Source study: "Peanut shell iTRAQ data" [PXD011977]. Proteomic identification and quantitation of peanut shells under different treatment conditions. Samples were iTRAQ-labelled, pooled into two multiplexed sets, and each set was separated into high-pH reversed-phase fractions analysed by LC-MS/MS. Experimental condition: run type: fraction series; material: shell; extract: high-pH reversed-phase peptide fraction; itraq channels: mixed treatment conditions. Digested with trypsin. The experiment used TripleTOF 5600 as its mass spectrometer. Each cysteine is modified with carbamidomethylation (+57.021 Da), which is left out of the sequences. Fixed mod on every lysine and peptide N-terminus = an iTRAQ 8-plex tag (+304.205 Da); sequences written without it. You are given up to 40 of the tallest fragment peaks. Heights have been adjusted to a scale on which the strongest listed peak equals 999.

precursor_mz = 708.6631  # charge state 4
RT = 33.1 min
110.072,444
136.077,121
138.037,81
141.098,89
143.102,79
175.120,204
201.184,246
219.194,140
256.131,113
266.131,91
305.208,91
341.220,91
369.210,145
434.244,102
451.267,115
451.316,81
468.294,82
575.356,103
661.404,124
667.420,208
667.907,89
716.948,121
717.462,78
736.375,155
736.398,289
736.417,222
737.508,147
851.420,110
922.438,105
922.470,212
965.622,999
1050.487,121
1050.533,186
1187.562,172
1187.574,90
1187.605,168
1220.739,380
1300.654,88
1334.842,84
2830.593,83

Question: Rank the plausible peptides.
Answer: KLDPSAIVVLHQADVGEYLR, probability 99%

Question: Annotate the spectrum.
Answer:
- 110.072: immonium H
- 136.077: immonium Y
- 175.120: y1
- 256.131: PSA internal
- 369.210: PSAI internal
- 434.244: y3-NH3
- 451.267: y3
- 575.356: b5²⁺
- 667.420: b7²⁺
- 716.948: b8²⁺
- 736.398: y6
- 737.508: b1
- 851.420: y7
- 922.470: y8
- 965.622: b3
- 1050.533: y9
- 1187.574: y10
- 1220.739: b6
- 1300.654: y11

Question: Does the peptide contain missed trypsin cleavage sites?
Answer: 1: after K1.

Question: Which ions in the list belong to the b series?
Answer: b1, b3, b5, b6, b7 and b8.